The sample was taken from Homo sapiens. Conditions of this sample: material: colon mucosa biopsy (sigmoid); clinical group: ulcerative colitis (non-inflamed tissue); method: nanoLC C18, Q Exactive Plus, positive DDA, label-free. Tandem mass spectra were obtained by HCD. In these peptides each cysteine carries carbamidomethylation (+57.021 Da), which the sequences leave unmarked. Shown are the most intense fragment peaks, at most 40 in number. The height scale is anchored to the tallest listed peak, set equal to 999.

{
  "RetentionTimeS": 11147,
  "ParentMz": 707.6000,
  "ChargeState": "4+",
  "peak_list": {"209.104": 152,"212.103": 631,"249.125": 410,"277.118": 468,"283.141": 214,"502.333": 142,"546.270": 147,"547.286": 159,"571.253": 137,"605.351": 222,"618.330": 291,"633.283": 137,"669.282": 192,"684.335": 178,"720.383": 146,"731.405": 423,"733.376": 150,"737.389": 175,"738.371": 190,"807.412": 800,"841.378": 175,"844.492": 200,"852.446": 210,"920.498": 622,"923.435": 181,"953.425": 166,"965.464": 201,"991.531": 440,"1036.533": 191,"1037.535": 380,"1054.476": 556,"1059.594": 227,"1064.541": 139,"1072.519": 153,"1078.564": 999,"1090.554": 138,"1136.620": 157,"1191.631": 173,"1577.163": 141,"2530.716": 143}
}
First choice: DALTN(deam)AVAHVDDMPNALSALSDLHAHK
Assignment confidence: 65%
Also possible: DALTNAVAHVDDMPNALSALSDLHAHK isolated at M+1 (20%)
Source protein: Hemoglobin subunit alpha (HBA1, P69905)
Residues: 65-91
Measured neutral mass: 2826.371 Da
Peak assignments under the best match: int(PNA) 283.141, y5 605.351, b13-NH3++ 669.282, y6 720.383, y14++ 737.389, y7 807.412, y8 920.498, y9 991.531, y10 1078.564, y11 1191.631